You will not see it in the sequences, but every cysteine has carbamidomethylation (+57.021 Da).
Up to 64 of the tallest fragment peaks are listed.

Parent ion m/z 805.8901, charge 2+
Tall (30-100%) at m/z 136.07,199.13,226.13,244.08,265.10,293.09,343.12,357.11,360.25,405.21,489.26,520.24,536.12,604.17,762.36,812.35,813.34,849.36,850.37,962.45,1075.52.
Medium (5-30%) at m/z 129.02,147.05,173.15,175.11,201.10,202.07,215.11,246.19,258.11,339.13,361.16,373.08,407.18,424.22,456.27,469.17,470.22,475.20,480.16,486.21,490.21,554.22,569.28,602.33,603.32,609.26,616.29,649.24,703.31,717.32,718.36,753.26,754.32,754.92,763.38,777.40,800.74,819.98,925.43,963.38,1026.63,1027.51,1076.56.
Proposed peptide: YENELLSCLENVK, 99%
Monoisotopic mass: 1609.7658 Da
Backbone bonds with an ion: 11 of 12
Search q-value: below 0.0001
From protein: Uncharacterized protein (Tery_3104, Q10ZT7)
Protein positions: 279-291
Measured neutral mass: 1609.766 Da
Order taken from the database: Y1-E2
Annotated peaks: 129.02: y1-H2O; 147.05: y1; 246.19: y2; 265.10: a2; 293.09: b2; 360.25: y3; 407.18: b3; 489.26: y4; 536.12: b4; 602.33: y5; 649.24: b5; 762.36: y6; 849.36: y7; 850.37: y7 isotope; 962.45: y8; 963.38: y8 isotope; 1075.52: y9; 1076.56: y9 isotope

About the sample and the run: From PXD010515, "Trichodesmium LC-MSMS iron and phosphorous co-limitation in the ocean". Source species: Trichodesmium erythraeum IMS101. Conditions of this sample: strain: IMS101. Proteins were cut into peptides with trypsin. Spectra were acquired on Orbitrap Fusion. Fragment tolerance: 0.5 m/z.